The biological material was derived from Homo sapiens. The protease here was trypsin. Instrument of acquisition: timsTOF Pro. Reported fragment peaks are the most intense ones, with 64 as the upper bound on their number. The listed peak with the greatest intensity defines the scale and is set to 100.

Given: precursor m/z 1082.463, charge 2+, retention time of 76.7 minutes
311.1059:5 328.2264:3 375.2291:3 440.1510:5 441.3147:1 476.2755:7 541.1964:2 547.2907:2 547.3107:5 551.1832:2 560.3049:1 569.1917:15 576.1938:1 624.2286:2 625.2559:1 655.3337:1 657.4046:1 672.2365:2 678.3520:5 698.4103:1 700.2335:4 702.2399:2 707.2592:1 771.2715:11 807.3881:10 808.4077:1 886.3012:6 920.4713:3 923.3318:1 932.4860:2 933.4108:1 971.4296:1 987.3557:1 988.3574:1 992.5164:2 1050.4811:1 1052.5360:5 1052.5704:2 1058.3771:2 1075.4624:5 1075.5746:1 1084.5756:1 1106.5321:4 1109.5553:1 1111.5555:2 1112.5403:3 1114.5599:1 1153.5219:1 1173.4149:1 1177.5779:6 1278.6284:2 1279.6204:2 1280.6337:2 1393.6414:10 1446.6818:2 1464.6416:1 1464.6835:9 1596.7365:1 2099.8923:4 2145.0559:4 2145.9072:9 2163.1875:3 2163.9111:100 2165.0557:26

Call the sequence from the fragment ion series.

Precursor at m/z 1082.463 and 2+, hence neutral mass 2162.911 Da.

The y series is read from the C-terminus and starts from water plus a proton (19.018):
y? 375.2291: +356.2113 = a gap of unknown composition
y? 476.2755: +101.0464 = T
y? 547.3107: +71.0352 = A
y? 678.3520: +131.0413 = M
y? 807.3881: +129.0361 = E
y? 920.4713: +113.0832 = L/I
y? 1106.5321: +186.0608 = a mass that would fit W, or A + D, or E + G
y? 1177.5779: +71.0458 = A
y? 1278.6284: +101.0505 = T
y? 1393.6414: +115.0130 = D
y? 1464.6835: +71.0421 = A
Intact peptide (MH+) less the final y ion: 699.24 = a gap of unknown composition

From a start of one proton (1.007), the b ions read from the N-terminal end:
b2 311.1059: +310.0986 = a mass that would fit M(+15.99) + Y
b3 440.1510: +129.0451 = E
b4 569.1917: +129.0407 = E
b5 700.2335: +131.0418 = M
b6 771.2715: +71.0380 = A
b7 886.3012: +115.0297 = D
b8 987.3557: +101.0545 = T
b9 1058.3771: +71.0214 = A
b10 1173.4149: +115.0378 = D

Between the cleavages of b 1173.4149 and y 920.4713, by the precursor mass: 71.04 = A

Putting the steps together: <gap 310.0986>EEMADTADALEMAT<gap 356.2113>. This is not a full sequence. Each L may be isoleucine.

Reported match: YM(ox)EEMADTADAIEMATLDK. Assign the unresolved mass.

310.0986 Da is YM(ox), whose residues add up to 310.099.
356.2113 Da is LDK, whose residues add up to 356.206.
Its calculated mass is 2162.906 Da, and the precursor gives 2162.911.

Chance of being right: 0.99
Annotation: 311.11 = b_2 | 375.23 = y_3 | 440.15 = b_3 | 476.28 = y_4 | 541.20 = a_4 | 547.31 = y_5 | 551.18 = b_4-H2O | 569.19 = b_4 | 672.24 = a_5 | 678.35 = y_6 | 700.23 = b_5 | 771.27 = b_6 | 807.39 = y_7 | 886.30 = b_7 | 920.47 = y_8 | 987.36 = b_8 | 988.36 = b_8 M+1 | 1058.38 = b_9 | 1106.53 = y_10 | 1173.41 = b_10 | 1177.58 = y_11 | 1278.63 = y_12 | 1393.64 = y_13 | 1446.68 = y_14-H2O | 1464.68 = y_14 | 2163.91 = precursor